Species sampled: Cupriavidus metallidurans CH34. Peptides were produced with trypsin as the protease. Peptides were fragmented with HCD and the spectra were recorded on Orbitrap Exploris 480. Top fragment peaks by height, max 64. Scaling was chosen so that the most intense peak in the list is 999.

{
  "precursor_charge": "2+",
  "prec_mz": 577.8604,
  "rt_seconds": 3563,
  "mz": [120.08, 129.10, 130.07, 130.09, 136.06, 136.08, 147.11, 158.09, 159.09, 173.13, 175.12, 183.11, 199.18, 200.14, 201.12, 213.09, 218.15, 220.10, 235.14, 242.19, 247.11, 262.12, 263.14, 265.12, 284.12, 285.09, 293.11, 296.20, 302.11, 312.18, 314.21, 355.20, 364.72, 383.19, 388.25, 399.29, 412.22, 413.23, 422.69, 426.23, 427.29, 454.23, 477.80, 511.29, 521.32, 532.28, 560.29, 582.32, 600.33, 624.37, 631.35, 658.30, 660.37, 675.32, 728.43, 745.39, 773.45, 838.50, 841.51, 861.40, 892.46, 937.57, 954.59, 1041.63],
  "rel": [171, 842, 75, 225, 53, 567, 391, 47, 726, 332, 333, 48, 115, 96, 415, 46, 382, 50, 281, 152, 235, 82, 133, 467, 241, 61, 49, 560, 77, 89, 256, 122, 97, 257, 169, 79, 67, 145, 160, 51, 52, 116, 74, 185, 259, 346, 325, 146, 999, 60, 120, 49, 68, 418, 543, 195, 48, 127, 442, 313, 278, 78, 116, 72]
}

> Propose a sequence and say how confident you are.
LSIIKPDAVAK (0.99)

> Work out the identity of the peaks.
{"129.10": "y1-H2O", "130.09": "y1-NH3", "147.11": "y1", "173.13": "a2", "183.11": "b2-H2O", "200.14": "y2-H2O", "201.12": "b2", "213.09": "internal PD", "218.15": "y2", "242.19": "internal IK", "284.12": "internal PDA", "296.20": "b3-H2O", "314.21": "b3", "364.72": "y7 2+", "383.19": "internal PDAV", "388.25": "y4", "399.29": "a4", "412.22": "internal KPDA", "427.29": "b4", "454.23": "internal PDAVA", "477.80": "y9 2+", "521.32": "y10 2+", "582.32": "y6-H2O", "600.33": "y6", "728.43": "y7", "838.50": "b8", "841.51": "y8", "937.57": "b9", "954.59": "y9", "1041.63": "y10"}

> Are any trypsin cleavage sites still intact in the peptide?
No missed sites.

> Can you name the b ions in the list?
b2, b3, b4, b8 and b9.

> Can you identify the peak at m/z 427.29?
That's b4 at m/z 427.29, in other words the first 4 residues (LSII), charge 1+.

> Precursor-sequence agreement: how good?
The calculated m/z equals 577.8608; accordingly, the error equals -0.7 ppm.